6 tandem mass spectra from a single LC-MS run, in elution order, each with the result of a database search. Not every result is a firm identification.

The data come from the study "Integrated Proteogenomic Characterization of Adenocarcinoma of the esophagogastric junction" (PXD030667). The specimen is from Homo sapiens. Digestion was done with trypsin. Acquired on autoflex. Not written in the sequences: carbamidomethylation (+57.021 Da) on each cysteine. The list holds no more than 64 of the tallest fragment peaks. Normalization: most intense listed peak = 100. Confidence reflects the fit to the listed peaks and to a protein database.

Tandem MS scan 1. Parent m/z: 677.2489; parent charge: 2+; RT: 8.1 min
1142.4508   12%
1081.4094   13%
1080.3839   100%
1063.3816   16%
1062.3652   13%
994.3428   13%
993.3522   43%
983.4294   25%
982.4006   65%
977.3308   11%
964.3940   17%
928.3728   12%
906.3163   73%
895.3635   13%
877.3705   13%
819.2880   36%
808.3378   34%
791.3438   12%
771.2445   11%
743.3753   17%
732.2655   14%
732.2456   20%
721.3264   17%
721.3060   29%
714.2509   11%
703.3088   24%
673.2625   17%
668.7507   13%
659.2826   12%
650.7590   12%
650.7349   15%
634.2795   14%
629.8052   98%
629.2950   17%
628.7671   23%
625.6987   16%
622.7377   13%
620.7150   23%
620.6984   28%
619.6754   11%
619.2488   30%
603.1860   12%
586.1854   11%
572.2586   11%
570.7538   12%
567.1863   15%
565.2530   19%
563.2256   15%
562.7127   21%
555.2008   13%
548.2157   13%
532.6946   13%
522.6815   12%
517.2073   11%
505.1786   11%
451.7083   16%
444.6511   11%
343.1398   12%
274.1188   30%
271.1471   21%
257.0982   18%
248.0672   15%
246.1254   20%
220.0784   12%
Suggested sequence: LCSSSSS[+79.9663]DTSSR
Assignment confidence: 0.40
Competing matches: LCSSSSSDTS[+79.9663]SR 0.30; LCSSSSSDTSS[+79.9663]R 0.15; LCSSSSSDT[+79.9663]SSR 0.10
Protein: Zinc finger C3HC-type protein 1 (ZC3HC1, Q86WB0); Taxon: Homo sapiens
Matched peaks for the first candidate:
1142.4508   12% (y(11)-98)
1081.4094   13% (b(11)-98)
1080.3839   100% (y(10))
1063.3816   16% (?)
1062.3652   13% (y(10)-18)
994.3428   13% (?)
993.3522   43% (y(9))
983.4294   25% (?)
982.4006   65% (y(10)-98)
977.3308   11% (?)
964.3940   17% (?)
928.3728   12% (?)
906.3163   73% (y(8))
895.3635   13% (y(9)-98)
877.3705   13% (?)
819.2880   36% (y(7))
808.3378   34% (y(8)-98)
791.3438   12% (?)
771.2445   11% (b(7)-18)
743.3753   17% (?)
732.2655   14% (y(6))
732.2456   20% (?)
721.3264   17% (?)
721.3060   29% (y(7)-98)
714.2509   11% (y(6)-18)
703.3088   24% (?)
673.2625   17% (?)
668.7507   13% (p-17^2)
659.2826   12% (?)
650.7590   12% (?)
650.7349   15% (?)
634.2795   14% (y(6)-98)
629.8052   98% (?)
629.2950   17% (?)
628.7671   23% (?)
625.6987   16% (?)
622.7377   13% (?)
620.7150   23% (y(11)^2)
620.6984   28% (?)
619.6754   11% (?)
619.2488   30% (?)
603.1860   12% (?)
586.1854   11% (?)
572.2586   11% (?)
570.7538   12% (?)
567.1863   15% (?)
565.2530   19% (y(5))
563.2256   15% (?)
562.7127   21% (?)
555.2008   13% (?)
548.2157   13% (?)
532.6946   13% (?)
522.6815   12% (?)
517.2073   11% (b(5)-18)
505.1786   11% (?)
451.7083   16% (?)
444.6511   11% (y(8)-18^2)
343.1398   12% (b(3)-18)
274.1188   30% (b(2))
271.1471   21% (?)
257.0982   18% (?)
248.0672   15% (?)
246.1254   20% (a(2))
220.0784   12% (?)

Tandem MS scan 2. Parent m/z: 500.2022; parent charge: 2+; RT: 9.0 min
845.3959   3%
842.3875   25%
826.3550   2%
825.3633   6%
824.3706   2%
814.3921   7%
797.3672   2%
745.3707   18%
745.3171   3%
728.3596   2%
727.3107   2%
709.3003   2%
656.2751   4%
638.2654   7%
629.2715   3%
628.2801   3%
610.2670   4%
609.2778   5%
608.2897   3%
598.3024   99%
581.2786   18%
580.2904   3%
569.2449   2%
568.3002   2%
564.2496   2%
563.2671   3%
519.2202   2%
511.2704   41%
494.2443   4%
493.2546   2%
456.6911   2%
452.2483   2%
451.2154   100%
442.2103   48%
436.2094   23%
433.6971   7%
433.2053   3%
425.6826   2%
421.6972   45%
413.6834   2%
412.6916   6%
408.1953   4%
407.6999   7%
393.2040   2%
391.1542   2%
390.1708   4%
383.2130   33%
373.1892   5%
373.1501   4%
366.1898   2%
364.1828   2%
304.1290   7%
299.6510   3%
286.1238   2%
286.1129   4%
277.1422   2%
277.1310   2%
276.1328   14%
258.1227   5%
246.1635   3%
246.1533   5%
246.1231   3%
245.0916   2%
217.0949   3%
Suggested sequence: SS[+79.9663]FSQHAR
Assignment confidence: 0.98
Competing matches: none
Mods: phosphorylation on S2; Explained intensity: 56%; Backbone bonds with an ion: 6 of 7; Protein: Prelamin-A/C (LMNA, P02545); Taxon: Homo sapiens
Matched peaks:
845.3959   3% (?)
842.3875   25% (?)
826.3550   2% (?)
825.3633   6% (?)
824.3706   2% (?)
814.3921   7% (y(7)-98)
797.3672   2% (?)
745.3707   18% (y(6))
745.3171   3% (?)
728.3596   2% (?)
727.3107   2% (b(7)-98)
709.3003   2% (?)
656.2751   4% (b(6)-98)
638.2654   7% (?)
629.2715   3% (?)
628.2801   3% (?)
610.2670   4% (?)
609.2778   5% (?)
608.2897   3% (?)
598.3024   99% (y(5))
581.2786   18% (y(5)-17)
580.2904   3% (y(5)-18)
569.2449   2% (?)
568.3002   2% (?)
564.2496   2% (?)
563.2671   3% (?)
519.2202   2% (b(5)-98)
511.2704   41% (y(4))
494.2443   4% (y(4)-17)
493.2546   2% (?)
456.6911   2% (y(7)^2)
452.2483   2% (?)
451.2154   100% (p-98^2)
442.2103   48% (?)
436.2094   23% (?)
433.6971   7% (?)
433.2053   3% (?)
425.6826   2% (?)
421.6972   45% (?)
413.6834   2% (?)
412.6916   6% (?)
408.1953   4% (?)
407.6999   7% (y(7)-98^2)
393.2040   2% (?)
391.1542   2% (?)
390.1708   4% (?)
383.2130   33% (y(3))
373.1892   5% (y(6)^2)
373.1501   4% (?)
366.1898   2% (y(3)-17)
364.1828   2% (y(6)-18^2)
304.1290   7% (b(3)-98)
299.6510   3% (?)
286.1238   2% (?)
286.1129   4% (?)
277.1422   2% (?)
277.1310   2% (?)
276.1328   14% (?)
258.1227   5% (?)
246.1635   3% (?)
246.1533   5% (y(2))
246.1231   3% (?)
245.0916   2% (?)
217.0949   3% (?)

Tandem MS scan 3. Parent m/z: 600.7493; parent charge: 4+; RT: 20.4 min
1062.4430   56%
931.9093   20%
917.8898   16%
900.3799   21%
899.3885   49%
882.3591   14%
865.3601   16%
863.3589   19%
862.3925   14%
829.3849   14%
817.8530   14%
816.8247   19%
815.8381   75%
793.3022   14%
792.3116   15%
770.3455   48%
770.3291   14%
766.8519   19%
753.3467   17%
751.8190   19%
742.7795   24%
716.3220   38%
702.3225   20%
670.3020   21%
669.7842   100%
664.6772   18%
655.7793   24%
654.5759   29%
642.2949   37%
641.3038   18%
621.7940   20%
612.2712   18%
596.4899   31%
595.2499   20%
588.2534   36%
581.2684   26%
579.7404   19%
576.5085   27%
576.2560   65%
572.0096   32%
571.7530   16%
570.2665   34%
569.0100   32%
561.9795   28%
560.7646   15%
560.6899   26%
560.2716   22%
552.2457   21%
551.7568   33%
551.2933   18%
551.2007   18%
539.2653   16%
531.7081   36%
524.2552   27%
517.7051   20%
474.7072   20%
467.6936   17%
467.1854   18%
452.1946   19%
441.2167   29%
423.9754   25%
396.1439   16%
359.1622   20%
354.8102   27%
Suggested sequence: RRDSS[+79.9663]HNELYYEEAEHER
Assignment confidence: 0.60
Competing matches: RRDS[+79.9663]SHNELYYEEAEHER 0.40
Protein: Vang-like protein 1 (VANGL1, Q8TAA9); Taxon: Homo sapiens
Matched peaks for the first candidate:
1062.4430   56% (y(8))
931.9093   20% (?)
917.8898   16% (?)
900.3799   21% (?)
899.3885   49% (y(7))
882.3591   14% (y(7)-17)
865.3601   16% (?)
863.3589   19% (?)
862.3925   14% (?)
829.3849   14% (?)
817.8530   14% (?)
816.8247   19% (?)
815.8381   75% (b(12)^2)
793.3022   14% (?)
792.3116   15% (?)
770.3455   48% (y(6))
770.3291   14% (?)
766.8519   19% (b(12)-98^2)
753.3467   17% (?)
751.8190   19% (?)
742.7795   24% (?)
716.3220   38% (?)
702.3225   20% (b(11)-98^2)
670.3020   21% (?)
669.7842   100% (b(10)^2)
664.6772   18% (?)
655.7793   24% (?)
654.5759   29% (?)
642.2949   37% (?)
641.3038   18% (y(5))
621.7940   20% (?)
612.2712   18% (?)
596.4899   31% (?)
595.2499   20% (?)
588.2534   36% (b(9)^2)
581.2684   26% (?)
579.7404   19% (b(9)-17^2)
576.5085   27% (p-98^4 isotope)
576.2560   65% (p-98^4)
572.0096   32% (?)
571.7530   16% (?)
570.2665   34% (y(4))
569.0100   32% (?)
561.9795   28% (?)
560.7646   15% (?)
560.6899   26% (?)
560.2716   22% (?)
552.2457   21% (?)
551.7568   33% (?)
551.2933   18% (?)
551.2007   18% (?)
539.2653   16% (b(9)-98^2)
531.7081   36% (b(8)^2)
524.2552   27% (?)
517.7051   20% (?)
474.7072   20% (?)
467.6936   17% (?)
467.1854   18% (b(7)^2)
452.1946   19% (?)
441.2167   29% (y(3))
423.9754   25% (?)
396.1439   16% (?)
359.1622   20% (?)
354.8102   27% (b(8)^3)

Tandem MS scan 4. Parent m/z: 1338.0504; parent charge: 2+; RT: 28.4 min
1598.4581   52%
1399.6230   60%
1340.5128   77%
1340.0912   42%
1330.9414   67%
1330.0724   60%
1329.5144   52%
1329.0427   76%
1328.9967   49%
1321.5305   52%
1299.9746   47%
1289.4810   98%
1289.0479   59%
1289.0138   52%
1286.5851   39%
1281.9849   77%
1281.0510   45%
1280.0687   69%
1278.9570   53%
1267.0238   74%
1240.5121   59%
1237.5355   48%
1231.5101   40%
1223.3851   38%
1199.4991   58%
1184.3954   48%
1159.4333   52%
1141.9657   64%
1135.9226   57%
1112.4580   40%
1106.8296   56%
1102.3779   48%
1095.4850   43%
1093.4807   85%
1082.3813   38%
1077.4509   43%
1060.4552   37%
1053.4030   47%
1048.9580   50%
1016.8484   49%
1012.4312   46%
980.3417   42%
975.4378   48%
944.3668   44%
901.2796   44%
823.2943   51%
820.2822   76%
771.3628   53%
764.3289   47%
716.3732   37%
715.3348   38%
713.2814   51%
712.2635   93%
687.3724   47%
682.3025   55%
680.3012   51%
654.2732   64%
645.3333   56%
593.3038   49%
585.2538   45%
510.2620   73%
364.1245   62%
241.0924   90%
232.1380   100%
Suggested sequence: GNSVSANLGDNTTNATSEETS[+79.9663]PSEGR
Assignment confidence: 0.35
Competing matches: GNSVSANLGDNTTNATSEETSPS[+79.9663]EGR 0.20
Matched peaks for the first candidate:
1598.4581   52% (?)
1399.6230   60% (b(15)-17)
1340.5128   77% (?)
1340.0912   42% (?)
1330.9414   67% (?)
1330.0724   60% (?)
1329.5144   52% (?)
1329.0427   76% (p-18^2)
1328.9967   49% (?)
1321.5305   52% (?)
1299.9746   47% (?)
1289.4810   98% (?)
1289.0479   59% (p-98^2)
1289.0138   52% (?)
1286.5851   39% (?)
1281.9849   77% (?)
1281.0510   45% (?)
1280.0687   69% (?)
1278.9570   53% (?)
1267.0238   74% (?)
1240.5121   59% (?)
1237.5355   48% (?)
1231.5101   40% (?)
1223.3851   38% (?)
1199.4991   58% (?)
1184.3954   48% (?)
1159.4333   52% (?)
1141.9657   64% (?)
1135.9226   57% (?)
1112.4580   40% (?)
1106.8296   56% (?)
1102.3779   48% (?)
1095.4850   43% (?)
1093.4807   85% (?)
1082.3813   38% (?)
1077.4509   43% (?)
1060.4552   37% (y(10)-98)
1053.4030   47% (y(9)-18)
1048.9580   50% (?)
1016.8484   49% (?)
1012.4312   46% (b(11)-17)
980.3417   42% (?)
975.4378   48% (?)
944.3668   44% (?)
901.2796   44% (?)
823.2943   51% (?)
820.2822   76% (?)
771.3628   53% (?)
764.3289   47% (?)
716.3732   37% (?)
715.3348   38% (y(7)-98)
713.2814   51% (?)
712.2635   93% (y(6))
687.3724   47% (?)
682.3025   55% (?)
680.3012   51% (?)
654.2732   64% (?)
645.3333   56% (?)
593.3038   49% (?)
585.2538   45% (?)
510.2620   73% (?)
364.1245   62% (?)
241.0924   90% (b(3)-18)
232.1380   100% (y(2))

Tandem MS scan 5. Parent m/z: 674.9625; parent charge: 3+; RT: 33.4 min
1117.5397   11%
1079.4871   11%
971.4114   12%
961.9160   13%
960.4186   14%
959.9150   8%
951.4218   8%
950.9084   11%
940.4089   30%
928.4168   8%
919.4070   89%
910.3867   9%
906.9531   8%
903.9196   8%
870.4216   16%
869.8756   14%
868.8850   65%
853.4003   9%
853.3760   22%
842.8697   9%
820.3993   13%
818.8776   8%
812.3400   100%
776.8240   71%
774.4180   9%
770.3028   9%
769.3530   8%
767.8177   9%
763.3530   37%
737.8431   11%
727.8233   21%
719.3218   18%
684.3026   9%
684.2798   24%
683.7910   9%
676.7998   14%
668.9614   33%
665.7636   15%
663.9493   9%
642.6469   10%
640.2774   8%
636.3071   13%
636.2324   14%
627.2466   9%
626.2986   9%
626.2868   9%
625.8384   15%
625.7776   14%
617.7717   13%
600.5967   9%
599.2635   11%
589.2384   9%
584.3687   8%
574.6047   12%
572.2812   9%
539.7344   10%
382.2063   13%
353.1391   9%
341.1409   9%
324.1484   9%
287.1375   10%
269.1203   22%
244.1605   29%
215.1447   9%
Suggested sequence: NATLAWDSSHSSIQNS[+79.9663]PK
Assignment confidence: 0.90
Competing matches: none
Mods: phosphorylation on S16; Explained intensity: 53%; Backbone bonds with an ion: 7 of 17; Protein: ATP-binding cassette sub-family C member 5 (ABCC5, O15440); Taxon: Homo sapiens
Matched peaks:
1117.5397   11% (?)
1079.4871   11% (?)
971.4114   12% (?)
961.9160   13% (?)
960.4186   14% (?)
959.9150   8% (?)
951.4218   8% (?)
950.9084   11% (?)
940.4089   30% (y(8))
928.4168   8% (b(9)-18)
919.4070   89% (y(16)^2)
910.3867   9% (y(16)-18^2)
906.9531   8% (?)
903.9196   8% (?)
870.4216   16% (y(16)-98^2)
869.8756   14% (?)
868.8850   65% (y(15)^2)
853.4003   9% (?)
853.3760   22% (y(7))
842.8697   9% (?)
820.3993   13% (?)
818.8776   8% (?)
812.3400   100% (y(14)^2)
776.8240   71% (y(13)^2)
774.4180   9% (?)
770.3028   9% (?)
769.3530   8% (?)
767.8177   9% (y(13)-18^2)
763.3530   37% (y(14)-98^2)
737.8431   11% (?)
727.8233   21% (y(13)-98^2)
719.3218   18% (?)
684.3026   9% (?)
684.2798   24% (?)
683.7910   9% (y(12)^2)
676.7998   14% (?)
668.9614   33% (p-18^3)
665.7636   15% (?)
663.9493   9% (?)
642.6469   10% (?)
640.2774   8% (?)
636.3071   13% (?)
636.2324   14% (y(5)-17)
627.2466   9% (?)
626.2986   9% (?)
626.2868   9% (?)
625.8384   15% (?)
625.7776   14% (?)
617.7717   13% (?)
600.5967   9% (?)
599.2635   11% (?)
589.2384   9% (?)
584.3687   8% (?)
574.6047   12% (?)
572.2812   9% (?)
539.7344   10% (?)
382.2063   13% (b(4)-18)
353.1391   9% (?)
341.1409   9% (?)
324.1484   9% (?)
287.1375   10% (b(3))
269.1203   22% (b(3)-18)
244.1605   29% (?)
215.1447   9% (?)

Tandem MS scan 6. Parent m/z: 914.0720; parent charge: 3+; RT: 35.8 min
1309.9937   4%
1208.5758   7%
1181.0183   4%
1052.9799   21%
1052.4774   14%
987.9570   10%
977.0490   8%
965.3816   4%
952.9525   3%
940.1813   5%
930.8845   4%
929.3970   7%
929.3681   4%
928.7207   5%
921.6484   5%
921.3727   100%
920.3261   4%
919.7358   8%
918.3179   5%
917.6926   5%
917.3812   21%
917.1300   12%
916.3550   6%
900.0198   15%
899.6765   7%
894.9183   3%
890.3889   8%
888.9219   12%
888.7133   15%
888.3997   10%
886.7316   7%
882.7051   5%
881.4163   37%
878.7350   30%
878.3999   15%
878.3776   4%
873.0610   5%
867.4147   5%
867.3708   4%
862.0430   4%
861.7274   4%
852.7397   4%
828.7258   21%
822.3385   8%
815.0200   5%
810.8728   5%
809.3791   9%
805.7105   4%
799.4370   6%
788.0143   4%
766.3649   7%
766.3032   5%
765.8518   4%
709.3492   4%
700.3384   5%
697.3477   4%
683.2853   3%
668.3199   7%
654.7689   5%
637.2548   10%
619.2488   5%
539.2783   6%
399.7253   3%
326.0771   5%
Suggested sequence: SAS[+79.9663]PTIEAQGTSPAHDNIAFQDSTSK
Assignment confidence: 0.50
Competing matches: S[+79.9663]ASPTIEAQGTSPAHDNIAFQDSTSK 0.35
Protein: Inositol 1,4,5-triphosphate receptor associated 2 (IRAG2, Q12912); Taxon: Homo sapiens
Matched peaks for the first candidate:
1309.9937   4% (?)
1208.5758   7% (?)
1181.0183   4% (?)
1052.9799   21% (y(20)^2 isotope)
1052.4774   14% (y(20)^2)
987.9570   10% (y(19)^2)
977.0490   8% (?)
965.3816   4% (b(9))
952.9525   3% (?)
940.1813   5% (?)
930.8845   4% (?)
929.3970   7% (b(18)^2)
929.3681   4% (?)
928.7207   5% (?)
921.6484   5% (?)
921.3727   100% (?)
920.3261   4% (?)
919.7358   8% (?)
918.3179   5% (?)
917.6926   5% (?)
917.3812   21% (?)
917.1300   12% (?)
916.3550   6% (?)
900.0198   15% (?)
899.6765   7% (?)
894.9183   3% (?)
890.3889   8% (?)
888.9219   12% (?)
888.7133   15% (?)
888.3997   10% (y(17)^2)
886.7316   7% (?)
882.7051   5% (?)
881.4163   37% (p-98^3)
878.7350   30% (?)
878.3999   15% (?)
878.3776   4% (?)
873.0610   5% (?)
867.4147   5% (b(9)-98)
867.3708   4% (?)
862.0430   4% (?)
861.7274   4% (?)
852.7397   4% (?)
828.7258   21% (?)
822.3385   8% (?)
815.0200   5% (?)
810.8728   5% (?)
809.3791   9% (y(15)^2)
805.7105   4% (y(23)^3)
799.4370   6% (?)
788.0143   4% (?)
766.3649   7% (?)
766.3032   5% (b(7))
765.8518   4% (y(14)^2)
709.3492   4% (b(15)-98^2)
700.3384   5% (?)
697.3477   4% (?)
683.2853   3% (?)
668.3199   7% (b(7)-98)
654.7689   5% (?)
637.2548   10% (b(6))
619.2488   5% (b(6)-18)
539.2783   6% (b(6)-98)
399.7253   3% (?)
326.0771   5% (b(3))